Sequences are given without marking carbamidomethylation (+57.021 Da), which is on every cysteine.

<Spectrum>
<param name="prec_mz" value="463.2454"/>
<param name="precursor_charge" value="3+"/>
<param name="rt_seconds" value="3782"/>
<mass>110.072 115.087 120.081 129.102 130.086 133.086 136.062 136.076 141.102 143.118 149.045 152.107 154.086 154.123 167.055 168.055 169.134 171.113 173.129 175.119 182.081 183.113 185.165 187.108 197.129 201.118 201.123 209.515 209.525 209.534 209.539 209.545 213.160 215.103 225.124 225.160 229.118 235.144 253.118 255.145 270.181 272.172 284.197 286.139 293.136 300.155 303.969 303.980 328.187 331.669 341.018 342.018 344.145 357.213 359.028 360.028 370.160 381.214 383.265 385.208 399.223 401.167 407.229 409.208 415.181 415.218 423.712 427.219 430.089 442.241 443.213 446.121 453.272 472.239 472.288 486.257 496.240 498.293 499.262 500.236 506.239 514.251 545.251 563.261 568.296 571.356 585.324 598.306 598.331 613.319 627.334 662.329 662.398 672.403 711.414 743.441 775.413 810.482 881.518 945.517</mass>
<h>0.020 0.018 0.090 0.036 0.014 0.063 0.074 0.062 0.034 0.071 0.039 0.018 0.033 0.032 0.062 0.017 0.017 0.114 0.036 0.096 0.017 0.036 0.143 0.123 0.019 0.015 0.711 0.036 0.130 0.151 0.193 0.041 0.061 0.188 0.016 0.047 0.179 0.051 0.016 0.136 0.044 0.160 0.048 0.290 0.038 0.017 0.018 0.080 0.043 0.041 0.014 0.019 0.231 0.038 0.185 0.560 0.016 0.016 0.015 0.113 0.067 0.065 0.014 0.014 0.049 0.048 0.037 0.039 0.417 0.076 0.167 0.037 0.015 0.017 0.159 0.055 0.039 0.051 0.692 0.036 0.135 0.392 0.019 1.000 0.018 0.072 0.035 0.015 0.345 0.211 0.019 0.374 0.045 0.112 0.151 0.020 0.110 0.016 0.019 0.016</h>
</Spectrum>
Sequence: DLDVAVLVGSM[+15.9949]PR
Match confidence: confident, 99%
Modified residues: oxidation on M11
Formula: C59H102N16O20S
Monoisotopic mass: 1386.7177 Da
Precursor mass error: -2.4 ppm
Matched intensity: 58%
Backbone bonds with an ion: 10 of 12
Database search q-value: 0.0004
Precursor neutral mass: 1386.714 Da
Order not fixed by the main ion series: D1-L2, S10-M11
Annotated peaks:
175.12  y1
272.17  y2
506.24  y4
563.26  y5
662.33  y6
331.67  y6(2+)
775.41  y7
945.52  y9
229.12  b2
344.15  b3
443.21  b4
514.25  b5
613.32  b6
255.15  y2-NH3
442.24  y4-CH4SO
499.26  y5-CH4SO
545.25  y5-H2O
598.33  y6-CH4SO
711.41  y7-CH4SO
810.48  y8-CH4SO
881.52  y9-CH4SO
496.24  b5-H2O
201.12  a2
415.22  a4
486.26  a5
585.32  a6
270.18  int. VAV
284.20  int. AVL
286.14  int. DVA
328.19  int. LDV
357.21  int. LVGS
383.27  int. VAVL
385.21  int. DVAV
399.22  int. LDVA

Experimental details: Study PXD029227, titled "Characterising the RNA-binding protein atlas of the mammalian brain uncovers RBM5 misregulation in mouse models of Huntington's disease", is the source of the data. The sample material stems from Mus musculus. Sample conditions: material: brain hemisphere dissociated cells; genotype: wild type (R6/2 littermate); treatment: not cross-linked; extract: oligo(dT) pull-down of RNA-bound peptides; method: Q Exactive HF, C18 nanoLC, DDA. Cleavage enzyme: trypsin. Precursors were fragmented using HCD.